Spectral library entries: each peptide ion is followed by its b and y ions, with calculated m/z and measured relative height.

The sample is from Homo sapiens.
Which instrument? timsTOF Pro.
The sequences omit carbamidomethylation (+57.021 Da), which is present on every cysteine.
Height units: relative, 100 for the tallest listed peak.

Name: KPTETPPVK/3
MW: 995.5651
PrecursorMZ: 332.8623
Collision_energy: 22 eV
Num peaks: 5
327.676 64 b6++
335.692 92 y6++
386.216 83 y7++
434.742 100 y8++
670.377 53 y6

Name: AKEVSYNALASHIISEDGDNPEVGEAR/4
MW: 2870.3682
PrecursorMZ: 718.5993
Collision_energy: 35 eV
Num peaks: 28
246.156 36 y2
329.182 36 b3
379.196 39 y7++
428.250 29 b4
432.217 100 b8++
432.220 64 y4
436.217 22 y8++
488.759 44 b9++
515.282 21 b5
531.289 49 y5
636.323 34 b12++
660.331 64 y6
678.346 29 b6
692.865 31 b13++
749.407 25 b14++
757.384 30 y7
792.389 19 b7
857.444 37 b16++
863.426 3 b8
871.427 15 y8
943.468 35 b18++
976.510 27 b9
1000.982 34 b19++
1040.501 24 y20++
1043.475 15 y10
1047.547 18 b10
1058.003 21 b20++
1134.579 14 b11

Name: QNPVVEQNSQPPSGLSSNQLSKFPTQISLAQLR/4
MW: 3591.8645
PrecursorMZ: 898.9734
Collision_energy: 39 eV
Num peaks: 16
243.109 84 b2
439.230 69 b4
487.299 60 y4
538.298 70 b5
600.383 41 y5
667.341 52 b6
687.415 64 y6
800.499 77 y7
909.442 31 b8
966.039 100 y17++
996.474 92 b9
1124.533 36 b10
1126.658 30 y10
1186.650 75 y22++
1235.177 78 y23++
1299.206 44 y24++

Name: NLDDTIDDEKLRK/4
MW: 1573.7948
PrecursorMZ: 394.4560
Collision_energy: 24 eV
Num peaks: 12
337.221 83 y5++
394.735 98 y6++
416.298 23 y3
452.248 100 y7++
508.790 74 y8++
544.393 65 y4
559.236 46 b5
559.314 19 y9++
673.436 45 y5
788.462 70 y6
903.489 57 y7
1016.573 66 y8

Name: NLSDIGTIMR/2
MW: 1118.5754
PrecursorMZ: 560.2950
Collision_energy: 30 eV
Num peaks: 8
228.134 42 b2
306.159 37 y2
315.166 40 b3
430.193 25 b4
577.313 71 y5
690.397 35 y6
805.424 50 y7
892.456 100 y8

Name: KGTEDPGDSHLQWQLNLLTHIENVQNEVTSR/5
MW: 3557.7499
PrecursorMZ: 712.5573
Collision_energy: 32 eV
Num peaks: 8
462.267 47 y4
531.241 66 b5
591.310 63 y5
705.353 55 y6
713.358 100 y12++
726.331 50 b13++
887.374 45 b9
903.924 50 b16++

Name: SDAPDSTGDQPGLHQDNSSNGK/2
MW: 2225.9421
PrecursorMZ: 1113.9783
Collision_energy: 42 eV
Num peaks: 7
405.209 73 y4
606.284 65 y6
674.263 100 b7
721.311 11 y7
849.370 53 y8
974.370 82 b10
1241.528 61 b13